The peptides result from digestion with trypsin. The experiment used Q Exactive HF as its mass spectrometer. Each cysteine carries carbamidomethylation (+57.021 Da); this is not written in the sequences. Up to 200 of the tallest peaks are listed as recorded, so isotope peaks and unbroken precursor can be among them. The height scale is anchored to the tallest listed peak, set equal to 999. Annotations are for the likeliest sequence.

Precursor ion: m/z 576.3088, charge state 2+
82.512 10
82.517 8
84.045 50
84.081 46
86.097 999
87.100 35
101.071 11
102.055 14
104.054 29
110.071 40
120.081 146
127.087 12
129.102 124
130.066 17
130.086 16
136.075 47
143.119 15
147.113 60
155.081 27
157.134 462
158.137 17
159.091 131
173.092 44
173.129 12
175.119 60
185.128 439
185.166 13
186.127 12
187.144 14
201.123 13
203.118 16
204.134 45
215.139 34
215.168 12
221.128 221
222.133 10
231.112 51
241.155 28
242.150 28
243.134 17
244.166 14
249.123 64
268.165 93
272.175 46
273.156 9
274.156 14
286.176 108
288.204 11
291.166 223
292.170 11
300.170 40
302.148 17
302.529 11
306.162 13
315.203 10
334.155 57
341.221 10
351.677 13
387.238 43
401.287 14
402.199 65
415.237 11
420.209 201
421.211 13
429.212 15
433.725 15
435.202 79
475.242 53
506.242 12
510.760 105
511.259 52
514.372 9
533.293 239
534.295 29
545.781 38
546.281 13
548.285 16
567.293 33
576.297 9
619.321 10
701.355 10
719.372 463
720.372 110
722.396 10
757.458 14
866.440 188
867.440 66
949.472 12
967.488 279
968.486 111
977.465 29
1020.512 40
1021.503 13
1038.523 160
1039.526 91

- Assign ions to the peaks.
  84.045 imm. E-H2O | 84.081 imm. K-NH3 | 86.097 imm. L/I | 87.100 imm. L/I isotope | 102.055 imm. E | 120.081 imm. F | 129.102 y1-H2O | 130.086 y1-NH3 | 147.113 y1 | 155.081 int(AT-H2O) | 157.134 a2 | 158.137 a2 isotope | 159.091 imm. W | 173.092 int(AT) | 185.128 b2 | 204.134 y2 | 215.139 int(IE-CO) | 221.128 int(TF-CO) | 222.133 int(TF-CO) isotope | 231.112 int(TF-H2O) | 243.134 int(IE) | 249.123 int(TF) | 268.165 b3-H2O | 272.175 int(WI-CO) | 273.156 y3-H2O | 286.176 b3 | 291.166 y3 | 292.170 y3 isotope | 300.170 int(WI) | 306.162 int(FW-CO) | 334.155 int(FW) | 351.677 y6-NH3++ | 402.199 y4-H2O | 415.237 b4-H2O | 420.209 y4 | 421.211 y4 isotope | 429.212 int(WIE) | 433.725 y7++ | 435.202 int(TFW) | 475.242 y8-H2O++ | 506.242 int(ATFW) | 510.760 y9-H2O++ | 511.259 y9-H2O++ isotope | 533.293 y5 | 534.295 y5 isotope | 548.285 int(TFWI) | 619.321 b5 | 701.355 y6-H2O | 719.372 y6 | 720.372 y6 isotope | 866.440 y7 | 867.440 y7 isotope | 949.472 y8-H2O | 967.488 y8 | 968.486 y8 isotope | 1020.512 y9-H2O | 1038.523 y9 | 1039.526 y9 isotope

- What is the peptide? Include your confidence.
  IATFWIESGK - almost certain, 99%

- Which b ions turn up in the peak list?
  b2, b3 and b5.

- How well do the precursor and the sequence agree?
  Expected m/z 576.3084; deviation +0.7 ppm.

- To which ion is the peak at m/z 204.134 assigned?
  Assignment for m/z 204.134: y2, i.e. the last 2 residues (GK), charge 1+.

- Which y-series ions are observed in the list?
  y1, y2, y3, y4, y5, y6, y7, y8 and y9.